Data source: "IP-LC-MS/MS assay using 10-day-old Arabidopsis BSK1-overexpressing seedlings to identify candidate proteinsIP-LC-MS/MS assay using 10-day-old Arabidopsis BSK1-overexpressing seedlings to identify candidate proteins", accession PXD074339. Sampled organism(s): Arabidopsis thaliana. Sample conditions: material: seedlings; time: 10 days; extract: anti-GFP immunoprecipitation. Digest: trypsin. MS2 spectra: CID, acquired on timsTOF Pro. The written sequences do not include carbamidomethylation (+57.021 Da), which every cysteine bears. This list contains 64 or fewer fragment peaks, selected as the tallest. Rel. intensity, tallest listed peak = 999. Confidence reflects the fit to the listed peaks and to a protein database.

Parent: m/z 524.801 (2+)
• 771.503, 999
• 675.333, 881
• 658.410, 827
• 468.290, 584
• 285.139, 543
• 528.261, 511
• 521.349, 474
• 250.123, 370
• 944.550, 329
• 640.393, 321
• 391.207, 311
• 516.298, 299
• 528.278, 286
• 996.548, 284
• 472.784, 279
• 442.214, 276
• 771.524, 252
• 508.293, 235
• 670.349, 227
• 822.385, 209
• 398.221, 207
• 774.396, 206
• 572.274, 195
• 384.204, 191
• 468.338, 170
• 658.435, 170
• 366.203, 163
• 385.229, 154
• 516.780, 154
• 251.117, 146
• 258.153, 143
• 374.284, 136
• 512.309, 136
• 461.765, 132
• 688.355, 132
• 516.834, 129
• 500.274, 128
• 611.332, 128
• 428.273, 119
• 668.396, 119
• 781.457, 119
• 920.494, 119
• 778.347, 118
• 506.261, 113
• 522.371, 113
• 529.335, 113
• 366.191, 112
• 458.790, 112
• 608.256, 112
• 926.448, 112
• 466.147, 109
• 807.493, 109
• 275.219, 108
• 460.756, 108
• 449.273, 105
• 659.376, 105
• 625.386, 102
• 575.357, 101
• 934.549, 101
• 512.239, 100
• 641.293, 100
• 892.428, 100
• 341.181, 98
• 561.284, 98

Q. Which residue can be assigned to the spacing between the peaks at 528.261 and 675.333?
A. Delta = 147.072; match: phenylalanine (F) (residue mass 147.068).

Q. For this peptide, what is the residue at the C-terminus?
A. Lysine [K].

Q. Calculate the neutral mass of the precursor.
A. 1047.587 Da, calculated as (m/z − 1.00728) × 2.

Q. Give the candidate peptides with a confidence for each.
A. NYLHFVKK, 0.99

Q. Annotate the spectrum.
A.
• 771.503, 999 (y6)
• 675.333, 881 (b5)
• 658.410, 827 (y5)
• 468.290, 584 (unassigned)
• 285.139, 543 (unassigned)
• 528.261, 511 (b4)
• 521.349, 474 (y4)
• 250.123, 370 (a2)
• 944.550, 329 (unassigned)
• 640.393, 321 (unassigned)
• 391.207, 311 (b3)
• 516.298, 299 (precursor-17^2+)
• 528.278, 286 (unassigned)
• 996.548, 284 (unassigned)
• 472.784, 279 (unassigned)
• 442.214, 276 (unassigned)
• 771.524, 252 (unassigned)
• 508.293, 235 (unassigned)
• 670.349, 227 (unassigned)
• 822.385, 209 (unassigned)
• 398.221, 207 (int. LHF)
• 774.396, 206 (b6)
• 572.274, 195 (unassigned)
• 384.204, 191 (int. HFV)
• 468.338, 170 (unassigned)
• 658.435, 170 (unassigned)
• 366.203, 163 (unassigned)
• 385.229, 154 (unassigned)
• 516.780, 154 (unassigned)
• 251.117, 146 (unassigned)
• 258.153, 143 (unassigned)
• 374.284, 136 (y3)
• 512.309, 136 (unassigned)
• 461.765, 132 (unassigned)
• 688.355, 132 (unassigned)
• 516.834, 129 (unassigned)
• 500.274, 128 (unassigned)
• 611.332, 128 (unassigned)
• 428.273, 119 (unassigned)
• 668.396, 119 (unassigned)
• 781.457, 119 (unassigned)
• 920.494, 119 (unassigned)
• 778.347, 118 (unassigned)
• 506.261, 113 (unassigned)
• 522.371, 113 (unassigned)
• 529.335, 113 (unassigned)
• 366.191, 112 (unassigned)
• 458.790, 112 (unassigned)
• 608.256, 112 (unassigned)
• 926.448, 112 (unassigned)
• 466.147, 109 (unassigned)
• 807.493, 109 (unassigned)
• 275.219, 108 (unassigned)
• 460.756, 108 (unassigned)
• 449.273, 105 (unassigned)
• 659.376, 105 (unassigned)
• 625.386, 102 (unassigned)
• 575.357, 101 (unassigned)
• 934.549, 101 (y7)
• 512.239, 100 (unassigned)
• 641.293, 100 (unassigned)
• 892.428, 100 (unassigned)
• 341.181, 98 (unassigned)
• 561.284, 98 (int. YLHF)

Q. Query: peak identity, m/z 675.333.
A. mz=675.333; ion=b5; description=the first 5 residues (NYLHF), charge 1+

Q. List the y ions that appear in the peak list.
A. y3, y4, y5, y6 and y7.

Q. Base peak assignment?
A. m/z 771.503, ion y6, the last 6 residues (LHFVKK), charge 1+.

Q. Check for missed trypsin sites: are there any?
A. 1, on the C-terminal side of K7.